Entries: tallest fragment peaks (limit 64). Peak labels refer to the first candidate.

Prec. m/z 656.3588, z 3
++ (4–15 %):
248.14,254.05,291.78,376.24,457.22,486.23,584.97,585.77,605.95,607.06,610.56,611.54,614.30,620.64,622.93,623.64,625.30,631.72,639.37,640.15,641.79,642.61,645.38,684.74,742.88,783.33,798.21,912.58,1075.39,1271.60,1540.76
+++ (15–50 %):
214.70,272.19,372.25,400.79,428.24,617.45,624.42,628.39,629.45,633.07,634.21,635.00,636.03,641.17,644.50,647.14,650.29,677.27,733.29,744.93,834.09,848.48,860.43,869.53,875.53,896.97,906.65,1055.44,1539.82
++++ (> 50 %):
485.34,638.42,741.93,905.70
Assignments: 214.70 (y3++), 272.19 (y2+), 372.25 (b2+), 400.79 (y6++), 428.24 (y3+), 485.34 (b3+), 486.23 (b3+ isotope), 640.15 (b10-H2O++), 644.50 (y10++), 741.93 (y12++), 783.33 (y6-NH3+), 834.09 (y14++), 848.48 (b13++), 875.53 (b7+), 896.97 (b14++), 1539.82 (b12+), 1540.76 (b12+ isotope)
Best hit: [TMT6plex]-AAIPPPVYEEQDRPR, probability 99%
Calculated mass: 1966.0475 Da; Mass error: +3.6 ppm; Intensity explained: 37%; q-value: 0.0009; Order not shown by the fragments: P6-V7, Y8-E9, E10-D12

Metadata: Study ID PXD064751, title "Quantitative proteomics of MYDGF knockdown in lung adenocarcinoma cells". Sample from Homo sapiens. Peptides were produced with trypsin as the protease. Instrument and fragmentation method: Orbitrap Fusion Lumos, CID. Fragments were measured at unit resolution, so match them within 0.5 m/z.